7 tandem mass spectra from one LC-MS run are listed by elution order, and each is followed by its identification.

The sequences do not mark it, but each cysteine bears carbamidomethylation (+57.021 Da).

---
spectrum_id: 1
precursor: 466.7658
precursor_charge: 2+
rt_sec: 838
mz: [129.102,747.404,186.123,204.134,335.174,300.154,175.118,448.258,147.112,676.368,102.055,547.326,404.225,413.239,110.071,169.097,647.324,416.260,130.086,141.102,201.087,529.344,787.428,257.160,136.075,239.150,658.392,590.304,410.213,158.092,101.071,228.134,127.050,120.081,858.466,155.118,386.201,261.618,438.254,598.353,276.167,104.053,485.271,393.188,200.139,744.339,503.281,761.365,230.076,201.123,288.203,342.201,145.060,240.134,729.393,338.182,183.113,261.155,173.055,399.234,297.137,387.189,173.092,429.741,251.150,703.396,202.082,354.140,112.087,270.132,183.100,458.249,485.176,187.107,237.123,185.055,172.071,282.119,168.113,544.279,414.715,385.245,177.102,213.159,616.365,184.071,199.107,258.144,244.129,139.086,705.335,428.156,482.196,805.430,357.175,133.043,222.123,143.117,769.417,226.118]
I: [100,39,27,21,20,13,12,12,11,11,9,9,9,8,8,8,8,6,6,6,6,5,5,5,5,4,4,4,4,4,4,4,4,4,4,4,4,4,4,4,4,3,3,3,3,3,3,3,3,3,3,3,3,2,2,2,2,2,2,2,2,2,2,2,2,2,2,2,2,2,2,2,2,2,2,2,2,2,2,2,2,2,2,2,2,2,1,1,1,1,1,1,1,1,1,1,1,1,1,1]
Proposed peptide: GKAEVLMGK, probability 99%
Modifications: none; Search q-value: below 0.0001; Residues the ladder does not order: none
Annotation: 102.06: immonium E; 104.05: immonium M; 129.10: y1-H2O; 130.09: y1-NH3; 147.11: y1; 168.11: b2-H2O; 169.10: b2-NH3; 186.12: b2; 187.11: y2-NH3; 204.13: y2; 239.15: b3-H2O; 240.13: b3-NH3; 257.16: b3; 300.15: int(AEV); 335.17: y3; 342.20: int(EVL); 386.20: b4; 413.24: int(AEVL); 429.74: y8-NH3++; 438.25: y8++; 448.26: y4; 458.25: prec-NH3++; 485.27: b5; 547.33: y5; 598.35: b6; 676.37: y6; 729.39: b7; 747.40: y7; 858.47: y8-NH3

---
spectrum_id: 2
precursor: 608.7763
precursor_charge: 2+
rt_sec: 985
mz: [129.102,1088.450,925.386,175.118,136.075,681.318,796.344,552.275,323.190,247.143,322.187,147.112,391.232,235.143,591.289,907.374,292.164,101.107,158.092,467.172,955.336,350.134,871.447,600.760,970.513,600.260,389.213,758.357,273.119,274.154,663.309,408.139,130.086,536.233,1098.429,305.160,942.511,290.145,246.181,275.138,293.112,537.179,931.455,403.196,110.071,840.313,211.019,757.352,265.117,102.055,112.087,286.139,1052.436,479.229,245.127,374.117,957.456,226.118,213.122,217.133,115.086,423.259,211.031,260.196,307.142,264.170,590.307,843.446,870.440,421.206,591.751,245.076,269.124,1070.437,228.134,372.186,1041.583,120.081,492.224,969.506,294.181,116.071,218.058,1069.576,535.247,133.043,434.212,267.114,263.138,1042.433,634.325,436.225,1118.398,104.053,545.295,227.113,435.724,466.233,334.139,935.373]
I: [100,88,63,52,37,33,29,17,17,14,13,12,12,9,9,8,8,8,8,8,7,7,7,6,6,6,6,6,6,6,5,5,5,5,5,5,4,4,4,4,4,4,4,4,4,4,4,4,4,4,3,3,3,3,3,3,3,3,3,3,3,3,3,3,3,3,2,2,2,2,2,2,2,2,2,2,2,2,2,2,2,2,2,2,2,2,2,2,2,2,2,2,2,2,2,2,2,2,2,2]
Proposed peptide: KYEDEYVDR, probability 99%
Modifications: none; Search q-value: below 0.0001; Residues the ladder does not order: none
Annotation: 101.11: a1; 102.06: immonium E; 112.09: immonium R-NH3; 136.08: immonium Y; 158.09: y1-NH3; 175.12: y1; 245.08: int(ED); 264.17: a2; 265.12: int(YE-CO); 273.12: y2-NH3; 274.15: b2-H2O; 275.14: b2-NH3; 290.15: y2; 292.16: b2; 293.11: int(YE); 372.19: y3-NH3; 374.12: int(EDE); 389.21: y3; 403.20: b3-H2O; 408.14: int(YED); 421.21: b3; 535.25: y4-NH3; 536.23: b4; 537.18: int(YEDE); 552.28: y4; 600.26: prec-NH3++; 600.76: prec-NH3++ 13C; 663.31: y5-H2O; 681.32: y5; 796.34: y6; 907.37: y7-H2O; 925.39: y7; 1042.43: b8; 1070.44: y8-H2O; 1088.45: y8
Probable co-eluting peptide: VYDCNVCCK/2 at m/z 609.24, with 147.11: y1; 263.14: b2; 307.14: y2; 467.17: y3; 840.31: y6; 955.34: y7; 1118.40: y8

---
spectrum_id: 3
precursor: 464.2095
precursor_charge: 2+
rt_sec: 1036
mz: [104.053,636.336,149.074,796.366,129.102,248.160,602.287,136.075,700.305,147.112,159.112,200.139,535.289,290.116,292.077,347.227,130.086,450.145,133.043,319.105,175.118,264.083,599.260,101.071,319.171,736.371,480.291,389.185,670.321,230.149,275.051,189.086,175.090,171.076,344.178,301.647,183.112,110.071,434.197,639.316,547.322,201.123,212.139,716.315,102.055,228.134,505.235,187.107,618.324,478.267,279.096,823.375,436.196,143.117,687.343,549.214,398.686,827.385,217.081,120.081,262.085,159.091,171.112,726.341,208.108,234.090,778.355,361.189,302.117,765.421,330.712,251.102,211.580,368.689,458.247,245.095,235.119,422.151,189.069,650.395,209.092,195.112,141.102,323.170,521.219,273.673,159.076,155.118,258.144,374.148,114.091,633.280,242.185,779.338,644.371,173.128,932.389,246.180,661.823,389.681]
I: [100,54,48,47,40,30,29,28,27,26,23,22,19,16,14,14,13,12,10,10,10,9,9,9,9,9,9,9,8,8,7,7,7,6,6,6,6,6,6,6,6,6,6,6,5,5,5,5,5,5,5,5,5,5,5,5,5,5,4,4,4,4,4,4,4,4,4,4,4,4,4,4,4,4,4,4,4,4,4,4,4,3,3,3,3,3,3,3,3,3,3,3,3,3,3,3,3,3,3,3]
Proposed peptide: MCTGMVTK, probability 99%
Modifications: only the fixed ones; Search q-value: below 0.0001; Residues the ladder does not order: none
Annotation: 104.05: immonium M; 129.10: y1-H2O; 130.09: y1-NH3; 133.04: immonium C(cam); 147.11: y1; 230.15: y2-H2O; 248.16: y2; 264.08: a2; 290.12: int(TGM); 292.08: b2; 319.11: int(CTG); 347.23: y3; 389.19: int(TGMV); 389.68: y7-H2O++; 398.69: y7++; 422.15: a4; 450.15: b4; 478.27: y4; 535.29: y5; 618.32: y6-H2O; 636.34: y6; 778.36: y7-H2O; 779.34: y7-NH3; 796.37: y7

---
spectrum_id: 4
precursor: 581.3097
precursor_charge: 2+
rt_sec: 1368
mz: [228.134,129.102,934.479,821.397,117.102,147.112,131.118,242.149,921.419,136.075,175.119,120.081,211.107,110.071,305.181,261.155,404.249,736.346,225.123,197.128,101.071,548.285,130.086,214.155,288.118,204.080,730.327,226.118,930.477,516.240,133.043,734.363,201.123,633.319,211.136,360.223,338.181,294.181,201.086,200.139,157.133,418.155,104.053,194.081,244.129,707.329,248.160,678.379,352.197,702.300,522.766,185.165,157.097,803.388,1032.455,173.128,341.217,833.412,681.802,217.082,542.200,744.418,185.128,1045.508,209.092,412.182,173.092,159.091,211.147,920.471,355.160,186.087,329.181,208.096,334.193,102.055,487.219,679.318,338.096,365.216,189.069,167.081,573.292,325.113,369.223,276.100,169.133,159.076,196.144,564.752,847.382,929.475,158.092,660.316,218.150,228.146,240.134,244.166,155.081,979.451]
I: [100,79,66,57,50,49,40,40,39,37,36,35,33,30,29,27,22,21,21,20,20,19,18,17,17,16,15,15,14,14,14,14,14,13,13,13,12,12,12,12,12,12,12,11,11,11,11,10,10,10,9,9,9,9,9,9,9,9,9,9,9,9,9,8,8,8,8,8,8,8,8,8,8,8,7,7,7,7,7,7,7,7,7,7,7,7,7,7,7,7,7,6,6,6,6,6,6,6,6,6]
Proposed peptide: VQISTNDVGTK, probability 99%
Modifications: none; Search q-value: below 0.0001; Residues the ladder does not order: V1-Q2, N6-D7
Annotation: 101.07: immonium Q; 129.10: y1-H2O; 130.09: y1-NH3; 147.11: y1; 200.14: a2; 211.11: b2-NH3; 228.13: b2; 248.16: y2; 305.18: y3; 329.18: int(QIS); 341.22: b3; 404.25: y4; 418.16: int(STND); 522.77: y10-H2O++; 633.32: y6; 734.36: y7; 803.39: y8-H2O; 821.40: y8; 934.48: y9; 1045.51: y10-NH3

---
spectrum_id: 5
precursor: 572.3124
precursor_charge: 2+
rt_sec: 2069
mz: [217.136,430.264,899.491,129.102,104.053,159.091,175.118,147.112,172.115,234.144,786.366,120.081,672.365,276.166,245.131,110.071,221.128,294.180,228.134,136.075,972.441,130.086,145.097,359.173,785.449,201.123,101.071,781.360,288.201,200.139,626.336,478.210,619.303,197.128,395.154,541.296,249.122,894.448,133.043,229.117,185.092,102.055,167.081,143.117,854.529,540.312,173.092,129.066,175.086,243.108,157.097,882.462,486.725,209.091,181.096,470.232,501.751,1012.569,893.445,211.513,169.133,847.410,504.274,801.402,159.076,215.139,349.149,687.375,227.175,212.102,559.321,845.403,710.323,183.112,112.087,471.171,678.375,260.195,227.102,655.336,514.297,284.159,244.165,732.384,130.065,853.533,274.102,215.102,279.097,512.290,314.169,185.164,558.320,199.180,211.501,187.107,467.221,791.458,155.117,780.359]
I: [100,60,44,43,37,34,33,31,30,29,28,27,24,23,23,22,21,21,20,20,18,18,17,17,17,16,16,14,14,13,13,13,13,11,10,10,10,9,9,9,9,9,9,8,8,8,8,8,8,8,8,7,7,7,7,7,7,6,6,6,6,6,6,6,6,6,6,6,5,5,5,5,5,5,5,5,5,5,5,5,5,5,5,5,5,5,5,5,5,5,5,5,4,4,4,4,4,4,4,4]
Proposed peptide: MLNLNQPVSK, probability 99%
Modifications: none; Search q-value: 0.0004; Residues the ladder does not order: P7-V8
Annotation: 101.07: immonium Q; 104.05: immonium M; 129.10: y1-H2O; 130.09: y1-NH3; 147.11: y1; 217.14: a2; 234.14: y2; 245.13: b2; 284.16: int(PVS); 359.17: b3; 430.26: y4; 470.23: int(NLNQ); 540.31: y5-H2O; 541.30: y5-NH3; 558.32: y5; 655.34: y6-NH3; 672.37: y6; 785.45: y7; 882.46: y8-NH3; 893.45: b8-NH3; 899.49: y8; 1012.57: y9

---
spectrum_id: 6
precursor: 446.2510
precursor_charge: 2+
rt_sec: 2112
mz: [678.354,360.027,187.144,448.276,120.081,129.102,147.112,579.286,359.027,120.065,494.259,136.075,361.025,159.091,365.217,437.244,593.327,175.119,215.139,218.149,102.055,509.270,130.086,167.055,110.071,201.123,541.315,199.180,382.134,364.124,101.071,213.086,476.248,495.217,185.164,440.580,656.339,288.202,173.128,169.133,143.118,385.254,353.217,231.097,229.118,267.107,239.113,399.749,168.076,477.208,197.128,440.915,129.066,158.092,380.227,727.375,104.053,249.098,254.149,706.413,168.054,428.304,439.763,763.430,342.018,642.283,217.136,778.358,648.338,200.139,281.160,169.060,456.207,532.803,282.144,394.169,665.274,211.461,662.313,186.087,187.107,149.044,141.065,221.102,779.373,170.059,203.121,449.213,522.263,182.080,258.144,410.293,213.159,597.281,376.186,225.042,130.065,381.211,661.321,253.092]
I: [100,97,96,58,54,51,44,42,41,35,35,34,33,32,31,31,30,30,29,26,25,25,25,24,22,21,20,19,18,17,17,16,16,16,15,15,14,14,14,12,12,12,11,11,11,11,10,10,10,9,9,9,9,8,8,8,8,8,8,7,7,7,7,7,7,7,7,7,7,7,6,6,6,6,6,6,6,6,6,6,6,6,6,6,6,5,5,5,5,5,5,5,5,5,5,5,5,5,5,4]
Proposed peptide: QGLVEFAK, probability 99%
Modifications: none; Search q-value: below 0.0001; Residues the ladder does not order: none
Annotation: 101.07: a1; 102.06: immonium E; 120.08: immonium F; 129.10: y1-H2O; 130.09: y1-NH3; 147.11: y1; 158.09: a2; 168.08: b2-H2O; 169.06: b2-NH3; 186.09: b2; 200.14: y2-H2O; 201.12: y2-NH3; 218.15: y2; 281.16: b3-H2O; 282.14: b3-NH3; 365.22: y3; 376.19: int(VEF); 380.23: b4-H2O; 381.21: b4-NH3; 437.24: prec-H2O++; 476.25: y4-H2O; 494.26: y4; 509.27: b5-H2O; 593.33: y5; 656.34: b6-H2O; 706.41: y6; 727.38: b7-H2O; 763.43: y7

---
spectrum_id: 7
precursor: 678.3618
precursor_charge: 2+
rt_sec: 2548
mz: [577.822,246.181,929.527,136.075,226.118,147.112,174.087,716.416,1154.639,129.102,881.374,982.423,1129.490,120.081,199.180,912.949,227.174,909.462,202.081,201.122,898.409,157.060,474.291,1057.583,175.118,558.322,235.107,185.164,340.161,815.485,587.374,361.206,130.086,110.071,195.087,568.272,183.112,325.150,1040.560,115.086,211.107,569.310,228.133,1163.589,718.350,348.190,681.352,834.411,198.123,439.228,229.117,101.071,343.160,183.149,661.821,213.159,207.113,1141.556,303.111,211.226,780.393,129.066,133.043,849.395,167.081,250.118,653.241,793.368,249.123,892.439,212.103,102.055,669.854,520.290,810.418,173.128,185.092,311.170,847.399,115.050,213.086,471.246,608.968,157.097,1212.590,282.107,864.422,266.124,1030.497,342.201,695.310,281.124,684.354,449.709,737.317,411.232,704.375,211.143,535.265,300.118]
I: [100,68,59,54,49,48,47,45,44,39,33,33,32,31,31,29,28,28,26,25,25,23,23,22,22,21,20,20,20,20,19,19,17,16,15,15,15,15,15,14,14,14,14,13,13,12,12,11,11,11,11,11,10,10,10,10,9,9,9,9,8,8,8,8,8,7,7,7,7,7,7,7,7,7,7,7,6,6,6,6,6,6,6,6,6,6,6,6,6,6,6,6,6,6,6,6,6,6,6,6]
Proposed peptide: NSPQNVEILDVK, probability 99%
Modifications: none; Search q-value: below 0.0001; Residues the ladder does not order: N1-S2
Annotation: 101.07: immonium Q; 102.06: immonium E; 129.10: y1-H2O; 130.09: y1-NH3; 147.11: y1; 174.09: a2; 202.08: b2; 246.18: y2; 281.12: b3-H2O; 282.11: b3-NH3; 325.15: int(NVE-H2O); 340.16: int(PQN); 342.20: int(VEI); 343.16: int(NVE); 361.21: y3; 439.23: int(PQNV); 471.25: int(EILD); 474.29: y4; 520.29: y9-H2O++; 568.27: int(PQNVE); 569.31: y10-NH3++; 577.82: y10++; 587.37: y5; 681.35: int(PQNVEI); 716.42: y6; 815.49: y7; 864.42: b8-H2O; 929.53: y8; 1040.56: y9-NH3; 1057.58: y9; 1154.64: y10

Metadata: Organism of origin: Actinia fragacea. The sample was digested using trypsin. Tandem mass spectra were obtained on Q Exactive HF.